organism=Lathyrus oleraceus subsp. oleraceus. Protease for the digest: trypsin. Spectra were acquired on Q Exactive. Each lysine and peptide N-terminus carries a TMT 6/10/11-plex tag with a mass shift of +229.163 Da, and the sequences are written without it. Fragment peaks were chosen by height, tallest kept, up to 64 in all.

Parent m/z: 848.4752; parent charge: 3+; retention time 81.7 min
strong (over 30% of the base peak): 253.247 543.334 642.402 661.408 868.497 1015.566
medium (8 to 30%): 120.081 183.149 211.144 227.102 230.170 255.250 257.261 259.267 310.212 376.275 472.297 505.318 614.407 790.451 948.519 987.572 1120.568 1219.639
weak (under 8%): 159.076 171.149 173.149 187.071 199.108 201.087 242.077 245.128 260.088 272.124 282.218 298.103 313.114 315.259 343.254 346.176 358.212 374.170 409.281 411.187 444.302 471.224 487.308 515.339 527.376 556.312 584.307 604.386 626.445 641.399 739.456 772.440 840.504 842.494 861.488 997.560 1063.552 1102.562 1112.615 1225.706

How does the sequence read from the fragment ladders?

Charge 3+ and m/z 848.4752 put the neutral mass of the precursor at 2542.404 Da.

Take water plus a proton (19.018) as the start and read the y series from the C-terminus:
y1 376.275: +357.257 = K(+229.16)
y2 505.318: +129.043 = E
y3 604.386: +99.068 = V
y4 661.408: +57.022 = G
y5 790.451: +129.043 = E
y6 861.488: +71.037 = A
y7 948.519: +87.031 = S
y8 1063.552: +115.033 = D
y9 1120.568: +57.016 = G
y10 1219.639: +99.071 = V
Beyond the last y ion, up to the whole peptide (MH+): 1323.77 = a gap (residues unknown)

The b-ion series, read from the N-terminus, with a start of 1.007 (one proton):
b1 343.254: +342.247 = L/I with the terminal +229.16
b2 472.297: +129.043 = E
b3 543.334: +71.037 = A
b4 642.402: +99.068 = V
b5 739.456: +97.054 = P
b6 868.497: +129.041 = E
b7 1015.566: +147.069 = F
b8 1112.615: +97.049 = P
b9 1225.706: +113.091 = L/I

Across the two ladders, b 1225.706 to the complement of y 1219.639: 99.07 = V

The matched peptide reads IEAVPEFPLVVGDSAEGVEK and has a calculated mass of 2542.394 Da. Caveat: nothing in these steps tells L from I.

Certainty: very strong
Fragment annotation:
376.275	y1
505.318	y2
604.386	y3
661.408	y4
790.451	y5
861.488	y6
948.519	y7
1063.552	y8
1120.568	y9
1219.639	y10
343.254	b1
472.297	b2
543.334	b3
642.402	b4
739.456	b5
868.497	b6
1015.566	b7
1112.615	b8
1225.706	b9
487.308	y2-H2O
772.440	y5-H2O
1102.562	y9-H2O
997.560	b7-H2O
315.259	a1
444.302	a2
515.339	a3
614.407	a4
840.504	a6
987.572	a7
159.076	int SA
183.149	int PL-CO
187.071	int EG
199.108	int PE-CO
201.087	int EA
211.144	int PL
227.102	int PE
242.077	int GDS-H2O
245.128	int FP
260.088	int GDS
272.124	int VGD
310.212	int PLV
358.212	int FPL
374.170	int PEF
409.281	int PLVV
471.224	int PEFP
584.307	int PEFPL
120.081	F immonium
230.170	tag ion